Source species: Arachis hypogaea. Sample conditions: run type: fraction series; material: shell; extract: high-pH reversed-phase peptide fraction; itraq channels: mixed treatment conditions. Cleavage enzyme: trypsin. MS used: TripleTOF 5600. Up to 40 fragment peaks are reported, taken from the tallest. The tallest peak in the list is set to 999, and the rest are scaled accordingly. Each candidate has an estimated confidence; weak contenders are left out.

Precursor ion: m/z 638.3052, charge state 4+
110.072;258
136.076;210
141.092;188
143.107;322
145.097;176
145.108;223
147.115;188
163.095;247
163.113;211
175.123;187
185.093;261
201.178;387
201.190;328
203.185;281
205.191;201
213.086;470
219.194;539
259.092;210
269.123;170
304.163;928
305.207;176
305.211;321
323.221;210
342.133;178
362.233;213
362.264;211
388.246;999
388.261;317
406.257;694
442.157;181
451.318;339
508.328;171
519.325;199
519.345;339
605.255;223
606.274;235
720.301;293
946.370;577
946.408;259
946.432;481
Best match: [iTRAQ8plex]-TIPDPDDNK[iTRAQ8plex]PEDWDER (90%)
Mods: an iTRAQ 8-plex tag on the N-terminus and an iTRAQ 8-plex tag on K9; Molecular formula: C96[13C]14H168N28[15N]2O39; Theoretical neutral mass: 2549.2495 Da; Precursor mass error: -22.7 ppm; Matched intensity: 24%; Bonds covered: 6 of 15; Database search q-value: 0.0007; Measured neutral mass: 2549.192 Da; Stretches of unproven order: P3-K9, P10-E11, D12-D14
Assignments:
110.072;258 [unassigned]
136.076;210 [unassigned]
141.092;188 [unassigned]
143.107;322 [unassigned]
145.097;176 [unassigned]
145.108;223 [unassigned]
147.115;188 [unassigned]
163.095;247 [unassigned]
163.113;211 [unassigned]
175.123;187 [y1]
185.093;261 [unassigned]
201.178;387 [unassigned]
201.190;328 [unassigned]
203.185;281 [unassigned]
205.191;201 [unassigned]
213.086;470 [unassigned]
219.194;539 [unassigned]
259.092;210 [unassigned]
269.123;170 [unassigned]
304.163;928 [y2]
305.207;176 [unassigned]
305.211;321 [intact tag]
323.221;210 [unassigned]
342.133;178 [unassigned]
362.233;213 [unassigned]
362.264;211 [unassigned]
388.246;999 [unassigned]
388.261;317 [unassigned]
406.257;694 [b1]
442.157;181 [unassigned]
451.318;339 [unassigned]
508.328;171 [unassigned]
519.325;199 [unassigned]
519.345;339 [b2]
605.255;223 [unassigned]
606.274;235 [unassigned]
720.301;293 [y5]
946.370;577 [unassigned]
946.408;259 [y7]
946.432;481 [unassigned]